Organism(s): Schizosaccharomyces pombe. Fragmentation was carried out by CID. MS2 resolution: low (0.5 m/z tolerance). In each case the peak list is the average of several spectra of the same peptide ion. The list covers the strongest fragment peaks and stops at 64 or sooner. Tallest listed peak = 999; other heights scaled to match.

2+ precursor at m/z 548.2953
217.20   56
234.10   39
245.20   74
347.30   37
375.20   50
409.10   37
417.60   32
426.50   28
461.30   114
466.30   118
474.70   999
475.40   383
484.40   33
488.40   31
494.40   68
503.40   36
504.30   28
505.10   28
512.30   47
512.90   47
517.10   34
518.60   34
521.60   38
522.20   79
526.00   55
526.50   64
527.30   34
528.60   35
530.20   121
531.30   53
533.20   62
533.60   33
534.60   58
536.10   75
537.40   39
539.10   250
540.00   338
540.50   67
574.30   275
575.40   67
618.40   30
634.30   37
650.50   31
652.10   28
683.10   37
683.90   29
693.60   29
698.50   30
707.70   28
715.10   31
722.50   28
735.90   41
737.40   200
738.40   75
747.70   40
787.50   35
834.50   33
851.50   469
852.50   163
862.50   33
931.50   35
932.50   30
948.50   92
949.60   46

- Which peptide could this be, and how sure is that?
  FPNYLNLSK
Chance of being right: 99%

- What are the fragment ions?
  234.10 (y2), 245.20 (b2), 347.30 (y3), 461.30 (y4), 474.70 (y8++), 522.20 (b4), 539.10 (precursor-H2O++), 574.30 (y5), 575.40 (y5 isotope), 737.40 (y6), 738.40 (y6 isotope), 851.50 (y7), 852.50 (y7 isotope), 862.50 (b7), 948.50 (y8)